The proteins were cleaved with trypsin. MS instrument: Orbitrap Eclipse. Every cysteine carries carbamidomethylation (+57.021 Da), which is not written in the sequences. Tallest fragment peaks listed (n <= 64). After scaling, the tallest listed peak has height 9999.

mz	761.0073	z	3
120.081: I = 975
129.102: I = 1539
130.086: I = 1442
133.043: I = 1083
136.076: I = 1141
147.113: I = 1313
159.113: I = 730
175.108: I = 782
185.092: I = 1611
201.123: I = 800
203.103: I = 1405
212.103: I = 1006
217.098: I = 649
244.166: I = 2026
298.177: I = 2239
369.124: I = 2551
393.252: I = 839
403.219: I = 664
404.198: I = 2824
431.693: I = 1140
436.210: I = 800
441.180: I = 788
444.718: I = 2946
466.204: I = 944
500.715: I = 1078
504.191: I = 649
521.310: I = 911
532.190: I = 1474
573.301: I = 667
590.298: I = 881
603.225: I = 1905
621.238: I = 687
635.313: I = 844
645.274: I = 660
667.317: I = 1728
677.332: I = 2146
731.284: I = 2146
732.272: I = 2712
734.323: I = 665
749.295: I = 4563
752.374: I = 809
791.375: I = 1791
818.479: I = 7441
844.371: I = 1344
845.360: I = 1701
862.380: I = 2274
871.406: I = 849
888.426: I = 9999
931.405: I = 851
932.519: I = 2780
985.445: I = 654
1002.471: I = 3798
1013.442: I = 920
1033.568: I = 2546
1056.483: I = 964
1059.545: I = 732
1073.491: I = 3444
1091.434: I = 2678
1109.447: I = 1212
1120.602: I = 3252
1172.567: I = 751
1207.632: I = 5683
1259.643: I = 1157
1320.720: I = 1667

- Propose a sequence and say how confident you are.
  QPCYAEICSVANPNSSVCPK
Reliability: secure, 99%

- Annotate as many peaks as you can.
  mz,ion
129.102,y1-H2O
130.086,y1-NH3
133.043,imm(C(cam))
136.076,imm(Y)
147.113,y1
212.103,int NP
244.166,y2
369.124,b3-NH3
404.198,y3
444.718,y8(2+)
532.190,b4-NH3
590.298,y5
603.225,b5-NH3
621.238,int PCYAE
677.332,y6
731.284,b6-H2O
732.272,b6-NH3
734.323,int PCYAEI
749.295,b6
791.375,y7
844.371,b7-H2O
845.360,b7-NH3
862.380,b7
871.406,y8-NH3
888.426,y8
985.445,y9-NH3
1002.471,y9
1056.483,y10-NH3
1091.434,b9-H2O
1109.447,b9
1172.567,y11
Likely also present: TTLSSTNPSLQFVK (2+), giving b2 203.103, y3 393.252, b4 403.219, y4 521.310, y7 818.479, y8 932.519, y9 1033.568, y10 1120.602, y11 1207.632, y12 1320.720